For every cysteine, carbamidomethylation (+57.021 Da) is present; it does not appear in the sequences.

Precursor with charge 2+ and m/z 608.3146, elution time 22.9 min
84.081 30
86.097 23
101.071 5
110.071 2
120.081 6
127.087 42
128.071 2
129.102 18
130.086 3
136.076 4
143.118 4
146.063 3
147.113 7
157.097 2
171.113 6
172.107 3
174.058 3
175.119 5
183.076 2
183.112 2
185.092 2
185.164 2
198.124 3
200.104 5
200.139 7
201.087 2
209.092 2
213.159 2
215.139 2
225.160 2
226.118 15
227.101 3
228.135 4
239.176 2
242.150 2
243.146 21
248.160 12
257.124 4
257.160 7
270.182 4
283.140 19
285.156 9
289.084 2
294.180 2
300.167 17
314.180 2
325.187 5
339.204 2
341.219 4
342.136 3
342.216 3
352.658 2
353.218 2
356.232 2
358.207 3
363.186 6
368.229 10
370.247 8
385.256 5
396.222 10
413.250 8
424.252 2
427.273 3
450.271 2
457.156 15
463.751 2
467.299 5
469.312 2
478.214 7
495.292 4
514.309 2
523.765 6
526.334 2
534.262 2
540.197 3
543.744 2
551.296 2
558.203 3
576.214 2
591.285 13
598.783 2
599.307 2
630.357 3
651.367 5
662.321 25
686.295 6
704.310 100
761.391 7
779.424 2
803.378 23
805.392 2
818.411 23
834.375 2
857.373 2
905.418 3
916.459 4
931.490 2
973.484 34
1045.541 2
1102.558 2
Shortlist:
1. AK(+43.01)GLVPEDDTK (fairly high)
Modified residues: carbamylation on K2
Precursor mass error: +0.3 ppm
Share of listed intensity explained: 58%
From protein: Splicing factor 3A subunit 1 (SF3A1, Q15459)
Protein positions: 532-542
Precursor neutral mass: 1214.615 Da
Stretches of unproven order: A1-K2, P6-E7
Ions assigned: 84.081 (imm K-NH3) | 86.097 (imm L/I) | 129.102 (y1-H2O) | 130.086 (y1-NH3) | 143.118 (internal GL-CO) | 147.113 (y1) | 171.113 (internal GL) | 185.164 (internal LV-CO) | 209.092 (internal PE-H2O) | 213.159 (internal LV) | 226.118 (b2-NH3) | 227.101 (internal PE) | 243.146 (b2) | 248.160 (y2) | 270.182 (internal GLV) | 283.140 (b3-NH3) | 300.167 (b3) | 342.216 (internal K(+43.01)GL) | 352.658 (y6(2+)) | 363.186 (y3) | 385.256 (a4) | 396.222 (b4-NH3) | 413.250 (b4) | 457.156 (internal PEDD) | 478.214 (y4) | 495.292 (b5-NH3) | 558.203 (internal PEDDT) | 599.307 (parent-H2O(2+)) | 686.295 (y6-H2O) | 704.310 (y6) | 803.378 (y7) | 916.459 (y8) | 973.484 (y9)

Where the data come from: The specimen is from Homo sapiens. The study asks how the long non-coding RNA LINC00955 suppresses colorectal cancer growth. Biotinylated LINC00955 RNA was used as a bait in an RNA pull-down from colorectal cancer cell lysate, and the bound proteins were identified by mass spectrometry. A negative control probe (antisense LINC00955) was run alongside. The sample: treatment: bait: biotinylated LINC00955 RNA probe. Digestion enzyme: trypsin. Run on Q Exactive HF, fragmented with HCD.